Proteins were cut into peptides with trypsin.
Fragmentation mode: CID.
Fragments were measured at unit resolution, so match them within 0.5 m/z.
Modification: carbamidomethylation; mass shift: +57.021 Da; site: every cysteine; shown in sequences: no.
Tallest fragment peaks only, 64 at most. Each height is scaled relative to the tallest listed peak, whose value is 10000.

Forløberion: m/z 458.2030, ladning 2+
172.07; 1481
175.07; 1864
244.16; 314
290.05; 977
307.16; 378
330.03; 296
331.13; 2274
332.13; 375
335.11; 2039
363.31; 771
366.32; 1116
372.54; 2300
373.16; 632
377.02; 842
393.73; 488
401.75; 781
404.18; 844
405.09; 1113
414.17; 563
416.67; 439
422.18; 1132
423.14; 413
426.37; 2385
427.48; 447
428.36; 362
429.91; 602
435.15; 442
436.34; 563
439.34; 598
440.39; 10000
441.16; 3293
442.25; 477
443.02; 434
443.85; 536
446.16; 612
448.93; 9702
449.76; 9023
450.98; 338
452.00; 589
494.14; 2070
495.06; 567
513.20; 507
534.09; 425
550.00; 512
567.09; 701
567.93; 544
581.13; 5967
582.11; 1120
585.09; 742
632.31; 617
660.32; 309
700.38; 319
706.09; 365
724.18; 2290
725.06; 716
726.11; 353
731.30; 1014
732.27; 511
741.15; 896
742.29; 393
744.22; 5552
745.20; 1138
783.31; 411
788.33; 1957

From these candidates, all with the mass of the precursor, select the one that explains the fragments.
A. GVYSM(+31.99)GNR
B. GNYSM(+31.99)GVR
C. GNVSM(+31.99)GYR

Candidate B, GNYSM(+31.99)GVR.

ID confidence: very likely
Peak annotations:
* 172.07 = b2
* 175.07 = y1
* 307.16 = a3
* 331.13 = y3
* 335.11 = b3
* 372.54 = y6^2
* 404.18 = b4-18
* 405.09 = b4-17
* 422.18 = b4
* 423.14 = b4 13C
* 448.93 = precursor-18^2
* 494.14 = y4
* 495.06 = y4 13C
* 567.09 = b5-18
* 581.13 = y5
* 582.11 = y5 13C
* 585.09 = b5
* 724.18 = b7-17
* 725.06 = b7-17 13C
* 741.15 = b7
* 742.29 = b7 13C
* 744.22 = y6
* 745.20 = y6 13C